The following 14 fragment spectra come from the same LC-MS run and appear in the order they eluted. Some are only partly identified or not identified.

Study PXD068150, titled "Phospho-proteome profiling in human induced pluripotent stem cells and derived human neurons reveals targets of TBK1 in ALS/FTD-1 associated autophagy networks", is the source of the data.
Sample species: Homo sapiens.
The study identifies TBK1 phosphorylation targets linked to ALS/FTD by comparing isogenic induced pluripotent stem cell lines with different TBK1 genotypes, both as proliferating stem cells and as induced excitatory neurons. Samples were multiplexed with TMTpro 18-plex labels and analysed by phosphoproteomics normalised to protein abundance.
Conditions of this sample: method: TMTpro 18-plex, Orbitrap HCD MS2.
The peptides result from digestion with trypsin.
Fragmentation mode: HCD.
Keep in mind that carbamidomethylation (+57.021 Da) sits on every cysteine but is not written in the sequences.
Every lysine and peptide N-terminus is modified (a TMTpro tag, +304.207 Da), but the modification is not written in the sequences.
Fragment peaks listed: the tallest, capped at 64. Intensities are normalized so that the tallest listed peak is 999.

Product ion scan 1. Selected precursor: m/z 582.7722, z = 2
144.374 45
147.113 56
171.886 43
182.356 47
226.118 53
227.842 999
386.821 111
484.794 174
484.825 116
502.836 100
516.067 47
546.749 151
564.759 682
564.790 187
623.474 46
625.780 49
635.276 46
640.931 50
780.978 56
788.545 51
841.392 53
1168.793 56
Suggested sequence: unknown

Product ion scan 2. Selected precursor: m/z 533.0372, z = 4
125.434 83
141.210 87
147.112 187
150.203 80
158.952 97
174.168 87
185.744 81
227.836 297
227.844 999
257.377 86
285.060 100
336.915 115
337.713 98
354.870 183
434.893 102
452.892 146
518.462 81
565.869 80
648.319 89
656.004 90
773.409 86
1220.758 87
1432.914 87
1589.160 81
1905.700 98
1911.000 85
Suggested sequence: no confident match

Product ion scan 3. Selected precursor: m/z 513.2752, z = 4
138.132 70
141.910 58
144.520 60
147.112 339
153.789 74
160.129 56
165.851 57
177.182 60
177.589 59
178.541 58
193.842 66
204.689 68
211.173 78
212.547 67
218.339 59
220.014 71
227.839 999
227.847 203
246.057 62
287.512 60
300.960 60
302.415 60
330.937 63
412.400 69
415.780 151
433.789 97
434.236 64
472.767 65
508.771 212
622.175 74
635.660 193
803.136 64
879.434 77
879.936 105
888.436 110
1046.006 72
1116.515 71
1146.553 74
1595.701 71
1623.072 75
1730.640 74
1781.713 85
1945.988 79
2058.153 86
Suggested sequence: no peptide assigned

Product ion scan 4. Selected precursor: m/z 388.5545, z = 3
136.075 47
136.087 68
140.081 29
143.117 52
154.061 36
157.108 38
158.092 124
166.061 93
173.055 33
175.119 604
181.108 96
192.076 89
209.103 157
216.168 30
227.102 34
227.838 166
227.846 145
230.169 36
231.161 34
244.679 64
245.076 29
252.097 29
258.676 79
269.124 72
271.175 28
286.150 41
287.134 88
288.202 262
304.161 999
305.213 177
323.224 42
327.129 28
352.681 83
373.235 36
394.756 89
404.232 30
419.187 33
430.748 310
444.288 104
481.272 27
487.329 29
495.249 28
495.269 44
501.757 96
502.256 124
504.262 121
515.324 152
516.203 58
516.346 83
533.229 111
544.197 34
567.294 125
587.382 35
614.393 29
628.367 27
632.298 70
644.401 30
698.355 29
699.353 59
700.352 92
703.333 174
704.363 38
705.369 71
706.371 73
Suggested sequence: RAVNDER
Conf.: 95%
Could also be: none
Peak annotations: y1-H2O 157.108; y1-NH3 158.092; y1 175.119; b1(2+) 231.161; int DE 245.076; y2-H2O 286.150; y2-NH3 287.134; y2 304.161; whole tag 305.213; b4(2+) 373.235; y3 419.187; b5(2+) 430.748; b6(2+) 495.269; b2-NH3 515.324; y4-NH3 516.203; y4 533.229; b3-NH3 614.393; y5 632.298; y6 703.333

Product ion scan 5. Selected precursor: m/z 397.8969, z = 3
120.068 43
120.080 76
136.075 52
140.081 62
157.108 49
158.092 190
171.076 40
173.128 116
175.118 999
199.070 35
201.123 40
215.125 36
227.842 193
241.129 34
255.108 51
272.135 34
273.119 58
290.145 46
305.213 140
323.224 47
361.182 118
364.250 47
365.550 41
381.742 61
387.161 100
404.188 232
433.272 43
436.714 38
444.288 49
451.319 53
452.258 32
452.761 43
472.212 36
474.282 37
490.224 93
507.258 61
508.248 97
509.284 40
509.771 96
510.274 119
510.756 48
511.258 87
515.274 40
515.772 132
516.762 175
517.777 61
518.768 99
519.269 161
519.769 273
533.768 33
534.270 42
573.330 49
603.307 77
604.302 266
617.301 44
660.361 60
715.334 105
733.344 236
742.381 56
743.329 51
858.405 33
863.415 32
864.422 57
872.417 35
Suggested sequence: QRLEGER
Conf.: 85%
Could also be: none
Peak annotations: y1-H2O 157.108; y1-NH3 158.092; y1 175.118; whole tag 305.213; y3 361.182; b1 433.272; y4-H2O 472.212; y4 490.224; b6(2+) 509.284; y5 603.307; y6-NH3 742.381

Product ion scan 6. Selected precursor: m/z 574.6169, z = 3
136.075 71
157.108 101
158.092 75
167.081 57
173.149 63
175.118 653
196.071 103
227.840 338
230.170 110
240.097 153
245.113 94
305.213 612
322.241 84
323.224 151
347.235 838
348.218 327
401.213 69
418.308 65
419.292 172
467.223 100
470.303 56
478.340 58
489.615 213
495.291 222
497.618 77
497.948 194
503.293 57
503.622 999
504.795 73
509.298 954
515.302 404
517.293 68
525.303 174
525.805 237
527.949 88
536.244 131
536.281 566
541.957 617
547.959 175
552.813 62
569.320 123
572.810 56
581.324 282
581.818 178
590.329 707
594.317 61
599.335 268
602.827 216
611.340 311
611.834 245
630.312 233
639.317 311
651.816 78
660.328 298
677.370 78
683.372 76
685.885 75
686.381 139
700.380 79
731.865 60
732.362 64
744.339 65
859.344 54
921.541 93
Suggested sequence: none found

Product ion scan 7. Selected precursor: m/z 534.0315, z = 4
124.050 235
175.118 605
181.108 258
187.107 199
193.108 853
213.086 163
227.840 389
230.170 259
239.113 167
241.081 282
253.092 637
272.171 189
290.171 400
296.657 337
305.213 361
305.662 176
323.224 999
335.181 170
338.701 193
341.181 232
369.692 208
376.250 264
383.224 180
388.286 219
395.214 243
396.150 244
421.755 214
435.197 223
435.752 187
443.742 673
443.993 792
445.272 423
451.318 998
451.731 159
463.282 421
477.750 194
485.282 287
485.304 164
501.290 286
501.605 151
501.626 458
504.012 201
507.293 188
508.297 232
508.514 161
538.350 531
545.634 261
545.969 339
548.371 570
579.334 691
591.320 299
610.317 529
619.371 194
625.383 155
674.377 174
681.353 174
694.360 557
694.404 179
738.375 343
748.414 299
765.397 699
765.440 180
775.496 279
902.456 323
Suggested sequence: unknown

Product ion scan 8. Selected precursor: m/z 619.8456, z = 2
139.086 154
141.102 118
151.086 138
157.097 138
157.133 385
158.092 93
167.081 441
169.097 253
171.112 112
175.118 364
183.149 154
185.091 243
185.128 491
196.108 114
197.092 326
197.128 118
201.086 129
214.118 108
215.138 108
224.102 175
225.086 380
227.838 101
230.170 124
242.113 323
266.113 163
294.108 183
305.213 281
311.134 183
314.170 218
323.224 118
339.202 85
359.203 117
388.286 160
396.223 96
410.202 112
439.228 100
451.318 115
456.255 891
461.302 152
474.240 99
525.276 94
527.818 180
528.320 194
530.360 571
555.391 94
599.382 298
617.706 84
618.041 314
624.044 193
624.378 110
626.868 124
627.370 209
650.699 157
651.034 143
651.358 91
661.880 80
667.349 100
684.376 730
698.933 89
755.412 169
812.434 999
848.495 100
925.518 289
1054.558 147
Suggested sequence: unidentified

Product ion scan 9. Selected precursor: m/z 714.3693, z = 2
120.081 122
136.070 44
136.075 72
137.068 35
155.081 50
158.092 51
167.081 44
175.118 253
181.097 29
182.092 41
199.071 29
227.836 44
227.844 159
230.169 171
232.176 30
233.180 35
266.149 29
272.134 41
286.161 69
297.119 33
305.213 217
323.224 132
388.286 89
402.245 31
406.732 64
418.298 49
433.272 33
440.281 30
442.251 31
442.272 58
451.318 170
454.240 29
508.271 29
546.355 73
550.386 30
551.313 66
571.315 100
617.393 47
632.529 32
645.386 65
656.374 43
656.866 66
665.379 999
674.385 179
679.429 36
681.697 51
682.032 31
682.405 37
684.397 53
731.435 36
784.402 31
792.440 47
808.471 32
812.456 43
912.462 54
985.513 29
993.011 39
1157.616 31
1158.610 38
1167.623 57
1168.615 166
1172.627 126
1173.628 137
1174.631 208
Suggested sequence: LQANQS[Phospho]LNR
Conf.: 80%
Could also be: none
Peak annotations: y1-NH3 158.092; y1 175.118; y2-NH3 272.134; whole tag 305.213; y3 402.245; b1 418.298; b2 546.355; b3 617.393; precursor-H3PO4(2+) 665.379; b4 731.435; y7-H3PO4 784.402; y8-H3PO4 912.462

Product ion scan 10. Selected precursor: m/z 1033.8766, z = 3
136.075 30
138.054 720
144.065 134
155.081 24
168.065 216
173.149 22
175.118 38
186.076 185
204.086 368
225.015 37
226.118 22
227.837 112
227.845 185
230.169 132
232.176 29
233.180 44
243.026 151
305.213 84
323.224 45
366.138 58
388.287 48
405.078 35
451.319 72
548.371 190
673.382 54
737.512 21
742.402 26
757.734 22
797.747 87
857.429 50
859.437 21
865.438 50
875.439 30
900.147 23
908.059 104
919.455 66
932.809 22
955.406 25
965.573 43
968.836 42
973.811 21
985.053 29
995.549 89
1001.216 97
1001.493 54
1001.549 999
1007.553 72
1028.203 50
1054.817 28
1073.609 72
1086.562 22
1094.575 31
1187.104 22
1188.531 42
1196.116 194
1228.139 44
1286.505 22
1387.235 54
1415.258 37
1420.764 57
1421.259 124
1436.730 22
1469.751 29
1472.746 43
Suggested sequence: unknown

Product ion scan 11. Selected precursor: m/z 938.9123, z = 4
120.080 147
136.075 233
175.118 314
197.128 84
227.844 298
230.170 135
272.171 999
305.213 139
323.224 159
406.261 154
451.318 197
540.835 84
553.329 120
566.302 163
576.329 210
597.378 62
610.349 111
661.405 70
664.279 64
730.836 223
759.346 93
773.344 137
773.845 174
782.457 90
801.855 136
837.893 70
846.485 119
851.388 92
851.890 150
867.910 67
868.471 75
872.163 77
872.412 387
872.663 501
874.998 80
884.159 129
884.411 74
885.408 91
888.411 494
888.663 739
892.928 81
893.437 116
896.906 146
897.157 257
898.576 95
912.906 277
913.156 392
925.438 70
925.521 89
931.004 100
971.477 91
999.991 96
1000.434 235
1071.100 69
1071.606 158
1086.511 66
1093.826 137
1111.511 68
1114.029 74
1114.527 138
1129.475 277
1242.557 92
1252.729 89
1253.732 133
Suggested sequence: no confident match

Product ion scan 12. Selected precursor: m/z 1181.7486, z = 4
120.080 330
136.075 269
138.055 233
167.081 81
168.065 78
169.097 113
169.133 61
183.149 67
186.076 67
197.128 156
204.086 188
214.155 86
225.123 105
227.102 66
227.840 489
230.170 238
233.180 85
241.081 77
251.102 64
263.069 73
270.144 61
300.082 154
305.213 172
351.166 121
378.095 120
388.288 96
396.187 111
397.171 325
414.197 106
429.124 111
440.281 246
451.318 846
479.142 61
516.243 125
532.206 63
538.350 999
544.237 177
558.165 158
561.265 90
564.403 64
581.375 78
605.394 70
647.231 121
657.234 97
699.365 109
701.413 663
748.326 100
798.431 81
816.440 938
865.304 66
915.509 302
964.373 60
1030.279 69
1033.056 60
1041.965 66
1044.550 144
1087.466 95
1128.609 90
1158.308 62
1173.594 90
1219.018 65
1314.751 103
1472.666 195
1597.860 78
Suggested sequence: unknown

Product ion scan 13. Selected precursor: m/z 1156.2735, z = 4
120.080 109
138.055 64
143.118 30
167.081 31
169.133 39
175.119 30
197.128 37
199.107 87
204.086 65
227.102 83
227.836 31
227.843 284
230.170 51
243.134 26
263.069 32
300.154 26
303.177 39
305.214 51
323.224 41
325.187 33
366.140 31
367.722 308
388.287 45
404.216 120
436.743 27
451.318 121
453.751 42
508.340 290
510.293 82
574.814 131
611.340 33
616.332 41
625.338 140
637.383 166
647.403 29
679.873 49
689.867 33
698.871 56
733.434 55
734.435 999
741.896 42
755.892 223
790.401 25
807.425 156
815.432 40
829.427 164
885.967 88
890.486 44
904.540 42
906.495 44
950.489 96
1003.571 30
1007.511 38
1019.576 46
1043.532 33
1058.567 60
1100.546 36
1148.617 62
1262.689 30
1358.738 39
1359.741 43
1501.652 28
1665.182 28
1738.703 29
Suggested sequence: no reliable match

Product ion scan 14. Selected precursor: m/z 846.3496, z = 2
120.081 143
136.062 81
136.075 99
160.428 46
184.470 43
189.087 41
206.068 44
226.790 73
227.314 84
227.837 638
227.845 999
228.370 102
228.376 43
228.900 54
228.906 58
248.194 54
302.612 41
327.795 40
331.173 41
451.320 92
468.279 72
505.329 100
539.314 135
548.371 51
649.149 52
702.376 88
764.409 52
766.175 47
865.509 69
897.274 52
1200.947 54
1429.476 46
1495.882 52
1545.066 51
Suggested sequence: not identified